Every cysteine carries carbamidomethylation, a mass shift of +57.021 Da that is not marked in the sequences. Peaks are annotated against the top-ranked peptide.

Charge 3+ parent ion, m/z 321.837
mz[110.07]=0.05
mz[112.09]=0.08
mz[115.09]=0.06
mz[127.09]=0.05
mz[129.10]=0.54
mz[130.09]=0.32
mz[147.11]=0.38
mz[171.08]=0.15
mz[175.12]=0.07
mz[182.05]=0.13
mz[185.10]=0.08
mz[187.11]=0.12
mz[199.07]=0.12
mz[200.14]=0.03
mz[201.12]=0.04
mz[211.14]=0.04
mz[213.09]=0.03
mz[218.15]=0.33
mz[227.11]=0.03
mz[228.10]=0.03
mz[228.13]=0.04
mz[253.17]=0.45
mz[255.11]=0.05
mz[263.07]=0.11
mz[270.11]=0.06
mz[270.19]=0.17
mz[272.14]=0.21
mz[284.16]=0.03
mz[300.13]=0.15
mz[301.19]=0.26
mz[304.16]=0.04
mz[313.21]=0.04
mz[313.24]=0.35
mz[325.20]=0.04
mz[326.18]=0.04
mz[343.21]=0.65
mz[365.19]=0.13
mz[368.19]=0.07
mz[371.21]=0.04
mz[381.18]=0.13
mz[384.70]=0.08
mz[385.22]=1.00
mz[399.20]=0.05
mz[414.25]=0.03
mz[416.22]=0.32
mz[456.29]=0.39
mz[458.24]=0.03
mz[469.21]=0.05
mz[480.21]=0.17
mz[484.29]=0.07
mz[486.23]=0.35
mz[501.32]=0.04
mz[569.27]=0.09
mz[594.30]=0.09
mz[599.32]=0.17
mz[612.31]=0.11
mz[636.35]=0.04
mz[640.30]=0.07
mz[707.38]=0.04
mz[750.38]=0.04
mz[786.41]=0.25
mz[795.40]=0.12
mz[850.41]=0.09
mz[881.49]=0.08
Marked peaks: 147.11 [y1], 218.15 [y2], 365.19 [y3], 480.21 [y4], 850.41 [y7], 270.19 [b2], 385.22 [b3], 484.29 [b4], 599.32 [b5], 129.10 [y1-H2O], 130.09 [y1-NH3], 200.14 [y2-H2O], 201.12 [y2-NH3], 301.19 [y3-CH4SO], 416.22 [y4-CH4SO], 786.41 [y7-CH4SO], 253.17 [b2-NH3], 127.09 [b2-NH3++], 368.19 [b3-NH3], 456.29 [a4], 371.21 [internal RDV], 486.23 [internal RDVD], 112.09 [immonium R-NH3]
ID: IRDVDM(ox)AK
Est. probability: 99%
Monoisotopic mass: 962.4855 Da
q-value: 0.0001
Order not shown by the fragments: none

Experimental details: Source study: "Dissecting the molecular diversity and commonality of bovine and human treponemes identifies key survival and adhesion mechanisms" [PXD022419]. Sample conditions: organism: Treponema sp. T19; material: cell pellet. Digested with trypsin. Mass spectrometer: Q Exactive.